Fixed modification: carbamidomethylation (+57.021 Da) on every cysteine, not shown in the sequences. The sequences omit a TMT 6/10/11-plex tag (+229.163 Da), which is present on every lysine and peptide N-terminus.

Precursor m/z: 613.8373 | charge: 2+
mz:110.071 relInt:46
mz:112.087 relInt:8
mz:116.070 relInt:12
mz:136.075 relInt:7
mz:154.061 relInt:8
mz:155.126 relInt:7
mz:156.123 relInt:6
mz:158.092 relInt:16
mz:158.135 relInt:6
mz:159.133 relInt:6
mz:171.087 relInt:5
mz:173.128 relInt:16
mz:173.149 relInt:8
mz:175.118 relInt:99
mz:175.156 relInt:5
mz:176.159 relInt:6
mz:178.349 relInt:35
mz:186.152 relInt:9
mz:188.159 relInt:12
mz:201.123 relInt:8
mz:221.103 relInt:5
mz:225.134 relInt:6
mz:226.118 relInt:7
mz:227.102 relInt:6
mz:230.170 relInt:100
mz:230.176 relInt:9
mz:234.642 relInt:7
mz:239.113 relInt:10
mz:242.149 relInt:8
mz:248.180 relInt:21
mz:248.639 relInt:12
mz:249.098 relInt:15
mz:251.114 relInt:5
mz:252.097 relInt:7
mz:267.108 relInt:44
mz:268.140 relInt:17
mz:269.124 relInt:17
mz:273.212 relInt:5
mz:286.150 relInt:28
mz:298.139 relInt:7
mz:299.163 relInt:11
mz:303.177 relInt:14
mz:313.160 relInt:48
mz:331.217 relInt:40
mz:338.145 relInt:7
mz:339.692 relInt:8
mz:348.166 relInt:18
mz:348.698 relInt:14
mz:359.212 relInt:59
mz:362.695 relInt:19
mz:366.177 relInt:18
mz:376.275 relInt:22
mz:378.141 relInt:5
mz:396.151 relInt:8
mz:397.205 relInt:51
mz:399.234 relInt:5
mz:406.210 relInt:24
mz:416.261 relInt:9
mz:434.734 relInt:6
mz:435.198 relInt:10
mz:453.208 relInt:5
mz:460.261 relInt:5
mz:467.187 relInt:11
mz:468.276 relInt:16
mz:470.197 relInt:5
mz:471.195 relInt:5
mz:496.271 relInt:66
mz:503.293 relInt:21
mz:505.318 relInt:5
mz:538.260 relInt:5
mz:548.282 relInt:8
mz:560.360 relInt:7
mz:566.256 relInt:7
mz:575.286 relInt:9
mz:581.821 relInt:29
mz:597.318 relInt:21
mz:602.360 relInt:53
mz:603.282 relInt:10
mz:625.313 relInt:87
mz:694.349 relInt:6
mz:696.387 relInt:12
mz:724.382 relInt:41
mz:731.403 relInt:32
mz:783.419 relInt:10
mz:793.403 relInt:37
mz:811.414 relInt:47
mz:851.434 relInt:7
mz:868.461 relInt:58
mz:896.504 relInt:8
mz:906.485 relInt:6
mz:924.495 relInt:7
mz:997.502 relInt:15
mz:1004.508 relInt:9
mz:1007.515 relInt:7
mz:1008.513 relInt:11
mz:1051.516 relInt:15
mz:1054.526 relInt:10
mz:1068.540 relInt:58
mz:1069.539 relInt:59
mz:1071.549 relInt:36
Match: EHEVSIQR
Match probability: 99%
Not ruled out: none
Modified residues: only the fixed ones
Chemical formula: C49[13C]4H88N15[15N]O17
Monoisotopic mass: 1225.6618 Da
Bonds covered: 7 of 7
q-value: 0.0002
Protein's organism: Homo sapiens
Neutral mass: 1225.660 Da
Order taken from the database: none
Annotated peaks: [(175.12, "y1+ +R"), (303.18, "y2+ +Q"), (416.26, "y3+ +I"), (503.29, "y4+ +S"), (602.36, "y5+ +V"), (731.40, "y6+ +E"), (868.46, "y7+ +H"), (434.73, "y7++"), (359.21, "b1+ +E"), (496.27, "b2+ +H"), (625.31, "b3+ +E"), (724.38, "b4+ +V"), (362.70, "b4++"), (811.41, "b5+ +S"), (406.21, "b5++"), (924.50, "b6+ +I"), (158.09, "y1-NH3+"), (286.15, "y2-NH3+"), (399.23, "y3-NH3+"), (851.43, "y7-NH3+"), (793.40, "b5-H2O+"), (397.21, "b5-H2O++"), (906.49, "b6-H2O+"), (331.22, "a1+"), (468.28, "a2+"), (597.32, "a3+"), (696.39, "a4+"), (783.42, "a5+"), (896.50, "a6+"), (173.13, "int(SI-CO)"), (201.12, "int(SI)"), (239.11, "int(HE-CO)"), (242.15, "int(IQ)"), (249.10, "int(HE-H2O)"), (267.11, "int(HE)"), (348.17, "int(HEV-H2O)"), (366.18, "int(HEV)"), (453.21, "int(HEVS)"), (110.07, "imm H"), (112.09, "imm R-NH3"), (230.17, "intact tag")]

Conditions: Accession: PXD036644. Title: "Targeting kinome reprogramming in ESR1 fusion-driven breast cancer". Species listed for the study: Homo sapiens and Mus musculus. Conditions of this sample: material: patient-derived xenograft tumor; clinical group: ER-positive breast cancer; fraction: 05. Digestion was done with trypsin. Instrument = LTQ Orbitrap; fragmentation = HCD.